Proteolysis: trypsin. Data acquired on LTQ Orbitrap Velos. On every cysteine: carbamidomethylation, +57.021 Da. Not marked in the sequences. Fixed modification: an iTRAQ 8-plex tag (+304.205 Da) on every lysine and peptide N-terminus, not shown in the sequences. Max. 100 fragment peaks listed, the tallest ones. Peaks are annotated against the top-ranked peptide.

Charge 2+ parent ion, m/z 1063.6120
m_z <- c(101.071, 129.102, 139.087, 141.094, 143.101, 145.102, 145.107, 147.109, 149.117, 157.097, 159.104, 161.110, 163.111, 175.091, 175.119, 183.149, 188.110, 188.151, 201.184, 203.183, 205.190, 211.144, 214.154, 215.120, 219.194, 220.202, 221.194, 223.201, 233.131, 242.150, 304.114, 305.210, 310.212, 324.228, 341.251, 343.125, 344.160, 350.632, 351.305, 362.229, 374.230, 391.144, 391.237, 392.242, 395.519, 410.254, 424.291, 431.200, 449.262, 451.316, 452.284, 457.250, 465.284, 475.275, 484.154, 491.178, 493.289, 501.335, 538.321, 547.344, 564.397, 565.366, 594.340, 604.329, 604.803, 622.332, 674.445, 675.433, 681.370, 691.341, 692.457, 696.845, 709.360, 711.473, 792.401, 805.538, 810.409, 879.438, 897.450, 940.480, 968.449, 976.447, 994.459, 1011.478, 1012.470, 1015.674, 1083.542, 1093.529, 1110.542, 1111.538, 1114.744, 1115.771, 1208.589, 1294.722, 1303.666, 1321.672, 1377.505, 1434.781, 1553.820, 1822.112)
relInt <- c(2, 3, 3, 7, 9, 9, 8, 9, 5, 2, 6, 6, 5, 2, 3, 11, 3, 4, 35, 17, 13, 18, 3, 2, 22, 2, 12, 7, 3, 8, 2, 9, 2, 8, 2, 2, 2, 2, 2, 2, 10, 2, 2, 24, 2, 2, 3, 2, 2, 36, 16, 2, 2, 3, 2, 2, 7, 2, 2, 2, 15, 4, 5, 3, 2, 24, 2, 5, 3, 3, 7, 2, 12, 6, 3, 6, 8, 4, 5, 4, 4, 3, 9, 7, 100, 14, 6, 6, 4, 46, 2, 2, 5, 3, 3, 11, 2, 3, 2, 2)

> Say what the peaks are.
451.316 [y1], 564.397 [y2], 692.457 [y3], 805.538 [y4], 1015.674 [y6], 1114.744 [y7], 392.242 [b1], 493.289 [b2], 622.332 [b3], 709.360 [b4], 810.409 [b5], 897.450 [b6], 1012.470 [b7], 1111.538 [b8], 1208.589 [b9], 1321.672 [b10], 674.445 [y3-H2O], 675.433 [y3-NH3], 475.275 [b2-H2O], 792.401 [b5-H2O], 879.438 [b6-H2O], 994.459 [b7-H2O], 1093.529 [b8-H2O], 1303.666 [b10-H2O], 594.340 [a3], 681.370 [a4], 1083.542 [a8], 183.149 [int PL-CO], 211.144 [int PL], 214.154 [int LQ-CO], 242.150 [int LQ], 304.114 [int TSD], 310.212 [int VPL], 324.228 [int PLL], 391.144 [int STSD], 452.284 [int PLLQ], 565.366 [int PLLQI], 101.071 [imm. Q], 305.210 [cleaved tag]

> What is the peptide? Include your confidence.
STESTSDVPLLQIK
ID confidence: near certain
Also possible: none

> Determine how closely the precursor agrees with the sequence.
Calculated m/z 1063.6119 implies an error of +0.1 ppm.

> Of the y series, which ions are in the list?
y1, y2, y3, y4, y6 and y7.

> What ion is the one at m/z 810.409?
m/z: 810.409 | Ion: b5 | Description: the first 5 residues (STEST), charge 1+

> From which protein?
Uncharacterized protein (PTTT1_LOCUS32895, A0A8J9X8U2), residues 34 to 47.